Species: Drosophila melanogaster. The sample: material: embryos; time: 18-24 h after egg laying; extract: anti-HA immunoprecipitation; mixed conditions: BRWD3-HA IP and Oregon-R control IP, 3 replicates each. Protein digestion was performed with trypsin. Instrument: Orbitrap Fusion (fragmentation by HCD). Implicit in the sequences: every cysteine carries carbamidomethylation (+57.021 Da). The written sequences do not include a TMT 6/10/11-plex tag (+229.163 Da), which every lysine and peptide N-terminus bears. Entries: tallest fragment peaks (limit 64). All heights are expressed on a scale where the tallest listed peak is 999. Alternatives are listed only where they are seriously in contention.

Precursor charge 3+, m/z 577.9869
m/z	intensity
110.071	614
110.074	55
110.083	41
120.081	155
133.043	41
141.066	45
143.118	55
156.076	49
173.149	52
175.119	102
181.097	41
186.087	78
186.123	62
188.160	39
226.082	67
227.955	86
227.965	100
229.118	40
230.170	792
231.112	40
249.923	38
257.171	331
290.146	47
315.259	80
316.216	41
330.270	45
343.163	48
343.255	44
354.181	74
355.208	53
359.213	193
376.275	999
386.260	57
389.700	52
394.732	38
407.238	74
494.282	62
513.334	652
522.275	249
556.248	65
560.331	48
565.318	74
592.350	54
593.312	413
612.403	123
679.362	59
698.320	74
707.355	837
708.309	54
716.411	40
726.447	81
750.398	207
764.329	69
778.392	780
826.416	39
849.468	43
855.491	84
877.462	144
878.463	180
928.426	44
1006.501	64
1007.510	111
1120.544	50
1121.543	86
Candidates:
- EYANAVENVHK 99%
Elemental formula: C71[13C]8H124N18[15N]2O23
Theoretical neutral mass: 1730.9357 Da
Measured neutral mass: 1730.939 Da
Order taken from the database: none
Peak assignments:
* 110.071 = H immonium
* 186.087 = int AN
* 229.118 = int VE
* 230.170 = intact tag
* 257.171 = y2++
* 343.163 = int VEN
* 359.213 = b1
* 376.275 = y1
* 494.282 = a2
* 513.334 = y2
* 522.275 = b2
* 565.318 = a3
* 593.312 = b3
* 612.403 = y3
* 679.362 = a4
* 707.355 = b4
* 726.447 = y4
* 750.398 = a5
* 778.392 = b5
* 849.468 = a6
* 855.491 = y5
* 877.462 = b6
* 1006.501 = b7
* 1120.544 = b8